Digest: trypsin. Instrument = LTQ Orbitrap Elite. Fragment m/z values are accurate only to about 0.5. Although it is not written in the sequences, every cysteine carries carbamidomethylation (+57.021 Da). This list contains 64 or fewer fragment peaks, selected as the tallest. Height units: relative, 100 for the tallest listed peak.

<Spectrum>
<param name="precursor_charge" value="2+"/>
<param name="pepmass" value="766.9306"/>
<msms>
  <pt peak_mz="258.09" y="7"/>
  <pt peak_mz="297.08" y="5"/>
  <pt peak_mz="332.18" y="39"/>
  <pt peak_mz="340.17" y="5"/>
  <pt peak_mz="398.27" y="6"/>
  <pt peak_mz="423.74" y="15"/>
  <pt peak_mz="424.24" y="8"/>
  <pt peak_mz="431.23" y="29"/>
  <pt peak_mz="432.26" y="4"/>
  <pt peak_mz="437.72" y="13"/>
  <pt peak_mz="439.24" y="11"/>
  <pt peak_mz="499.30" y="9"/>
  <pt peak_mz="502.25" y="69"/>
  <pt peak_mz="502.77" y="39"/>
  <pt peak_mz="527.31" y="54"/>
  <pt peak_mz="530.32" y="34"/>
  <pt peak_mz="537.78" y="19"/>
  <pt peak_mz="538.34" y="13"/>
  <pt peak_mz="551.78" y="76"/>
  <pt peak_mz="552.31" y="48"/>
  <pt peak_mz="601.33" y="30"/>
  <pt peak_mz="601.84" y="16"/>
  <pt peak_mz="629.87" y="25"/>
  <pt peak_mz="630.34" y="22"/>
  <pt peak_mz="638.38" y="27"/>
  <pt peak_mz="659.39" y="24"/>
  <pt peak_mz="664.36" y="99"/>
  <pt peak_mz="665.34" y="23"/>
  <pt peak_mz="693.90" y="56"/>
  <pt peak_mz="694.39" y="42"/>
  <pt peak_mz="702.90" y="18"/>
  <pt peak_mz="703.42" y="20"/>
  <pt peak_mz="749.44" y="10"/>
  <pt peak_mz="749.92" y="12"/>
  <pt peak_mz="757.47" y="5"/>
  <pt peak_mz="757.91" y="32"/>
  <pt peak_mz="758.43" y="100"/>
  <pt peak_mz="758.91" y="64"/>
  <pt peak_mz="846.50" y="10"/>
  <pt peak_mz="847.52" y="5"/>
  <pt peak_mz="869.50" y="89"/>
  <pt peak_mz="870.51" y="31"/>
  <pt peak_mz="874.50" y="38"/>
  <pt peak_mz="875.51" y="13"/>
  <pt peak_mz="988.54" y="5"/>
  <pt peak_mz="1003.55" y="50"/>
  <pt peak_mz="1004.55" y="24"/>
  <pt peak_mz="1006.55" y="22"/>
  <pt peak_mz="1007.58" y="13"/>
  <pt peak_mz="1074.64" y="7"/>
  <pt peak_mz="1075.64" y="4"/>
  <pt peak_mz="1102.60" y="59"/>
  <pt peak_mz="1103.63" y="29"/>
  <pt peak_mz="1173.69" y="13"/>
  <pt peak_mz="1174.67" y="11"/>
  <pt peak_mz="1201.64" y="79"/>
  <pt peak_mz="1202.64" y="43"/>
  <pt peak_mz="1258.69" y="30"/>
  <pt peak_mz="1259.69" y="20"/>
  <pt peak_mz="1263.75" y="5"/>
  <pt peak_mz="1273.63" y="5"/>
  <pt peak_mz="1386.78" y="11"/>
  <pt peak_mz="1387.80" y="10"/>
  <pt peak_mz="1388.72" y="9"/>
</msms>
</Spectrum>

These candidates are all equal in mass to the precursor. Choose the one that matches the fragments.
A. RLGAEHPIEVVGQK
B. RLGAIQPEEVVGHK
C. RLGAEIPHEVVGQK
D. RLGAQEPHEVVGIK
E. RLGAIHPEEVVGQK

A.

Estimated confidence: 99%
Assigned peaks: 664.36: b6, 869.50: y8, 1201.64: b11, 551.78: b10++, 502.25: b9++, 758.91: precursor-NH3++, 1102.60: b10, 693.90: b13++, 527.31: b5, 1003.55: b9, 1202.64: b11 isotope, 332.18: y3, 874.50: b8, 530.32: y5, 757.91: precursor-H2O++, 870.51: y8 isotope, 601.33: b11++, 1258.69: b12, 431.23: y4, 1103.63: b10 isotope, 629.87: b12++, 659.39: y6, 1004.55: b9 isotope, 665.34: b6 isotope, 1006.55: y9, 1259.69: b12 isotope, 437.72: b8++, 1007.58: y9 isotope, 1173.69: a11, 875.51: b8 isotope, 1386.78: b13, 846.50: a8, 1387.80: b13 isotope, 499.30: a5, 1074.64: a10, 258.09: y2-NH3, 398.27: b4, 1263.75: y12, 988.54: y9-H2O, 432.26: y4 isotope